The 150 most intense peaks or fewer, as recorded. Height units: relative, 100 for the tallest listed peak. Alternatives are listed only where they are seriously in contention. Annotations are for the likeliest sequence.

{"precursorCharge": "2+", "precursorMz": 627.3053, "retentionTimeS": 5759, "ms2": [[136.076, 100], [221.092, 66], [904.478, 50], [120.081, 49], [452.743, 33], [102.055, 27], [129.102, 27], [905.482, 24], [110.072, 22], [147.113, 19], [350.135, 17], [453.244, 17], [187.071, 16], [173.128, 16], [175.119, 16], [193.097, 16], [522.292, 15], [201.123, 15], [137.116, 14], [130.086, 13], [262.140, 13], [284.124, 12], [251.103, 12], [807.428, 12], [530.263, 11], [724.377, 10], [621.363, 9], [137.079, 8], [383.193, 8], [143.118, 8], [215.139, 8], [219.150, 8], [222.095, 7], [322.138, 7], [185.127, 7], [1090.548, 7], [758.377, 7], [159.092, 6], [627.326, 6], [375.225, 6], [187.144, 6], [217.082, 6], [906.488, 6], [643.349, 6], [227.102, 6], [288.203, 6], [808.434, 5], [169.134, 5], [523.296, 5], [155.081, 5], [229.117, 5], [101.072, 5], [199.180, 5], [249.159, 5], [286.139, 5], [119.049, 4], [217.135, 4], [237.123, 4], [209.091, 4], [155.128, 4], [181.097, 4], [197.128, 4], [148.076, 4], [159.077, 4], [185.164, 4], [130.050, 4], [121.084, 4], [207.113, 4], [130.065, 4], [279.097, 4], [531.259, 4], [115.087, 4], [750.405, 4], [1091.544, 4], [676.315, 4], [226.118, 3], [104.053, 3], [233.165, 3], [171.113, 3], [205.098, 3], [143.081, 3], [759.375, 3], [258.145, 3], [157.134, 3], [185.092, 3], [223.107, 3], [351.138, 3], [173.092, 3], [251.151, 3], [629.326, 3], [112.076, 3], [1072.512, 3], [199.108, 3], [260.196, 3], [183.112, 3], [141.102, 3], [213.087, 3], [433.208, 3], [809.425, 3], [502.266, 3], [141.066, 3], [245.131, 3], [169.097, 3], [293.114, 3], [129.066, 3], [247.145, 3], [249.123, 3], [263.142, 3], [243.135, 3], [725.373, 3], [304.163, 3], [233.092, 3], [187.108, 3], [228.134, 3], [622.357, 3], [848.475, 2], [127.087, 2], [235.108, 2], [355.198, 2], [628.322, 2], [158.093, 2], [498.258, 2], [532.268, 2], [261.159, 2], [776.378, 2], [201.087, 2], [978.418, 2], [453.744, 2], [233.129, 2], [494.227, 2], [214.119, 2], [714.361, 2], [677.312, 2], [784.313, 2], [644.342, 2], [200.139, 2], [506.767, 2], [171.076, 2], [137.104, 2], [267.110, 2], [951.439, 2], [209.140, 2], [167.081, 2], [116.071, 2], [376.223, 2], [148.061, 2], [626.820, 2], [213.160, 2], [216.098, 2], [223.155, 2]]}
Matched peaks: y1+ 147.113, y2+ 262.140, y3+ 375.225, y4+ 522.292, y5+ 621.363, y6+ 750.405, y7+ 807.428, y8+ 904.478, y8++ 452.743, y10+ 1090.548, b2+ 221.092, b3+ 350.135, y1-H2O+ 129.102, y1-NH3+ 130.086, a2+ 193.097, a3+ 322.138, int PG-CO 127.087, int PG 155.081, int GE-CO 159.077, int GE 187.071, int EP-CO 199.108, int EV-CO 201.123, int EP-H2O 209.091, int VF-CO 219.150, int EP 227.102, int EV 229.117, int FI-CO 233.165, int VF 247.145, int FI 261.159, int GEP 284.124, int GEV 286.139, int PGEV 383.193, int GEVF 433.208, int PGEVF 530.263, int PGEVFI 643.349, imm(E) 102.055, imm(F) 120.081, imm(Y) 136.076, imm(F) 13C 121.084, imm(Y) 13C 137.079, b2+ 13C 222.095, y2+ 13C 263.142, b3+ 13C 351.138, y8++ 13C 453.244, y8++ 13C2 453.744, y4+ 13C 523.296, y7+ 13C 808.434, y8+ 13C 905.482, y8+ 13C2 906.488, y10+ 13C 1091.544
Call: YGEPGEVFIN[Deamidated]K
ID confidence: 99%
Competing matches: n/a
Mods: deamidation on N10
Theoretical neutral mass: 1252.5976 Da
Intensity explained: 64%
Cleavages seen: 10 of 10
Measured neutral mass: 1252.596 Da
Residues the ladder does not order: none

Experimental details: The specimen is from Homo sapiens. Sample details: material: prostate tissue, formalin-fixed paraffin-embedded; method: Super-SILAC spike-in standard, SAX fractionation, Q Exactive; extract: whole cell protein extract, FASP digest. Proteins were subjected to digestion with trypsin. Peptides were fragmented with HCD.